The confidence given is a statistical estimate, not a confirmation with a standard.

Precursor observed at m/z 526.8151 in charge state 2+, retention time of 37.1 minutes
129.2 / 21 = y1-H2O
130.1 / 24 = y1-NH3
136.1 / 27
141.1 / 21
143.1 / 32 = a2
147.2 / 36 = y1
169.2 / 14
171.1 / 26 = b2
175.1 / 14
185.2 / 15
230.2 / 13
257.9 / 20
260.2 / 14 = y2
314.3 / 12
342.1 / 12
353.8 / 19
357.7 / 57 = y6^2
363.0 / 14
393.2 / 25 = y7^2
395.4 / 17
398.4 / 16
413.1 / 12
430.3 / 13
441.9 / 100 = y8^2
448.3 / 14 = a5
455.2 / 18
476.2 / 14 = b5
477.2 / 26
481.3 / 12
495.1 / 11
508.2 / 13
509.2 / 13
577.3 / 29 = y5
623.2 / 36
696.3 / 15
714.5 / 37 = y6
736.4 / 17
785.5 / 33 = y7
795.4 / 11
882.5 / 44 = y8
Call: VAPAHGLFLK [0.99]
PTMs: none
Calculated mass: 1051.6179 Da
Mass error: -2.1 ppm
Intensity explained: 55%
Protein's organism: Homo sapiens

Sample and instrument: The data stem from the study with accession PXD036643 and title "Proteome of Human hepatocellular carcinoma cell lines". Species of origin: Homo sapiens. Proteomic profiling of nine commonly used hepatocellular carcinoma cell lines, with each cell line's digest fractionated by high-pH reversed-phase chromatography into six fractions and analysed by data-dependent LC-MS/MS. The aim is a proteome overview of the cell lines and a spectral library for DIA quantification. The runs here are the six fractions of one replicate of the HCCLM3 cell line. The sample: run type: fraction series; strain: HCCLM3; material: cultured cells; health: hepatocellular carcinoma; medium: DMEM with 10% fetal bovine serum; extract: whole-cell lysate tryptic peptides, high-pH reversed-phase fractionated; fraction: 6. Proteins were cut into peptides with trypsin. Setup: Q Exactive HF, HCD. Fragments were measured at unit resolution, so match them within 0.5 m/z.